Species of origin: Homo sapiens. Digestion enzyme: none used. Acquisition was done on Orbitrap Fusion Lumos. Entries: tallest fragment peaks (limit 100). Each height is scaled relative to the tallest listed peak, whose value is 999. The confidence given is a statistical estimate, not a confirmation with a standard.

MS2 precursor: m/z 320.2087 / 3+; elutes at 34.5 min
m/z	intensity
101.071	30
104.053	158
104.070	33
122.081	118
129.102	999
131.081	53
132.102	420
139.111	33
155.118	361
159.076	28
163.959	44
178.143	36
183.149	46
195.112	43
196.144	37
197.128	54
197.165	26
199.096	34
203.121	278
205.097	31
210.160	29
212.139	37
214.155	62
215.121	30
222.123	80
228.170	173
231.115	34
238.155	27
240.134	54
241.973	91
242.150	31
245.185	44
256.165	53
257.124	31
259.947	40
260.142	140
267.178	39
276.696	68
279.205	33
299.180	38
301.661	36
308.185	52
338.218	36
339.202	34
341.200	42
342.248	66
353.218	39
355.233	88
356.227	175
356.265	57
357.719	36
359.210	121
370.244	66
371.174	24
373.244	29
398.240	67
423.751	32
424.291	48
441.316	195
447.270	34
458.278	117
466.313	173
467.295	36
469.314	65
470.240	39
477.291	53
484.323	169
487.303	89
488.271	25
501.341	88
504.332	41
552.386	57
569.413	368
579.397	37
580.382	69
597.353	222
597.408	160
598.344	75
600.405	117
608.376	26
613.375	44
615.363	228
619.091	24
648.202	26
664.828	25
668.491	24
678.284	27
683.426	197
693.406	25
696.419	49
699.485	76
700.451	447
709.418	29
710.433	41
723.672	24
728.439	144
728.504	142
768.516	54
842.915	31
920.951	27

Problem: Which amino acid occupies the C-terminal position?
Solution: L/I (leucine or isoleucine).

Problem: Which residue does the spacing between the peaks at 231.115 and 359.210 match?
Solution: The difference is 128.095, which corresponds to lysine (K), residue mass 128.095.

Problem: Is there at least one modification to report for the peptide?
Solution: No, there is none to report.

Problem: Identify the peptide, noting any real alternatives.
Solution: VMKVKQIL (0.99)

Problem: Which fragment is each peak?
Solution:
- 132.102: y1+
- 203.121: a2+
- 104.053: immonium M
- 728.504: y6+
- 359.210: b3+
- 458.278: b4+
- 600.405: y5+
- 501.341: y4+
- 355.233: y3-H2O+
- 696.419: b6-H2O+
- 245.185: y2+
- 341.200: b3-H2O+
- 357.719: b6++
- 231.115: b2+
- 101.071: immonium Q
- 373.244: y3+

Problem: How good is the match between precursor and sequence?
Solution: The error is -0.2 ppm relative to the theoretical m/z of 320.2088.

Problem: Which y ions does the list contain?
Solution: y1, y2, y3, y4, y5 and y6.

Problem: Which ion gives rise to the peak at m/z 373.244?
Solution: The signal at m/z 373.244 is annotated y3+: the last 3 residues (QIL), charge 1+.